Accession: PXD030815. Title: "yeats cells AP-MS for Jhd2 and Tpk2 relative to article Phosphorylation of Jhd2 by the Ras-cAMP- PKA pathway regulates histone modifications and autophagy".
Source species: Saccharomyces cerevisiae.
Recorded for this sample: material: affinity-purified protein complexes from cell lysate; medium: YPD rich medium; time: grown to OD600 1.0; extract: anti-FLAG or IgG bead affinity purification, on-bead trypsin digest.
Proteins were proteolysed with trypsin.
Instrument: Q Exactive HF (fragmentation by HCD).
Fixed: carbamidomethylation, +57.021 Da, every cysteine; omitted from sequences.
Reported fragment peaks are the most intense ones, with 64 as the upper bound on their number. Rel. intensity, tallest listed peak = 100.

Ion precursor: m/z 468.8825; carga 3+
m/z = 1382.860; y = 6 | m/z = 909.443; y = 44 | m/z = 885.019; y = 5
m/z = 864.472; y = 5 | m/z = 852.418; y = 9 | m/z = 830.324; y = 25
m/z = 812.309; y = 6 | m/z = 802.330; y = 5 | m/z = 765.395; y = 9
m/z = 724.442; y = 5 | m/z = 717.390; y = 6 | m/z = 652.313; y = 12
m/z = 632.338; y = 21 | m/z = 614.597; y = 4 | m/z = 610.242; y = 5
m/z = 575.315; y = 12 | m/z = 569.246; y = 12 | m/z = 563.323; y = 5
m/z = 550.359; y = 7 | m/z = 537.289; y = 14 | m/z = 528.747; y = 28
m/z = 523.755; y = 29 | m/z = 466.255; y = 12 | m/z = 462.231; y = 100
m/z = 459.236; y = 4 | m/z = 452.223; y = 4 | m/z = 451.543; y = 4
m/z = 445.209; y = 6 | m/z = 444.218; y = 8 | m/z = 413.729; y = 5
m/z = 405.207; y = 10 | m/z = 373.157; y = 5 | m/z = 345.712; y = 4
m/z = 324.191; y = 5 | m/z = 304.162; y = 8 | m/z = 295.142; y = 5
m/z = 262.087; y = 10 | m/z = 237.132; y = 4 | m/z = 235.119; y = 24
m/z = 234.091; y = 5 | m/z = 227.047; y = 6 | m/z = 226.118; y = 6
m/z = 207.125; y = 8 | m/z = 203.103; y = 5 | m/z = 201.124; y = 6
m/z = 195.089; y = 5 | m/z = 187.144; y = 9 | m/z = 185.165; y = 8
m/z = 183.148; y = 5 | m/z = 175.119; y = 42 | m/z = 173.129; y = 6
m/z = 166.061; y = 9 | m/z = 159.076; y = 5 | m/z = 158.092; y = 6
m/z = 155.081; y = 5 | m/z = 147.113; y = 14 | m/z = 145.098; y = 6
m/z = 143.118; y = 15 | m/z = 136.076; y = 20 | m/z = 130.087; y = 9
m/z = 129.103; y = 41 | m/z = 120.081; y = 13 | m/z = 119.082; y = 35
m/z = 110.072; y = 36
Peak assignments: 462.231 (y4), 909.443 (y9), 175.119 (y1), 110.072 (imm H), 523.755 (y10^2+), 830.324 (b8), 235.119 (internal-PH), 632.338 (y6), 136.076 (imm Y), 569.246 (internal-PHGGYG), 575.315 (y5), 262.087 (b2), 405.207 (y3), 852.418 (y8), 207.125 (internal-PH-CO), 444.218 (y4-H2O), 304.162 (y2), 445.209 (y4-NH3), 812.309 (b8-H2O), 158.092 (y1-NH3), 195.089 (internal-HG), 159.076 (internal-GT), 802.330 (a8), 610.242 (b6), 234.091 (a2)
Candidate: TCPHGGYGIGTER
Certainty: 0.99
Modifications: only the fixed ones | Matched intensity: 56% | Bond coverage: 11 of 12 | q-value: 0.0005 | From protein: Asparagine--tRNA ligase, cytoplasmic (DED81, P38707) | Location: 516-528 | Protein's organism: Saccharomyces cerevisiae | Measured neutral mass: 1403.626 Da | Cleavage: one end was not made by the enzyme | Residues the ladder does not order: T1-C2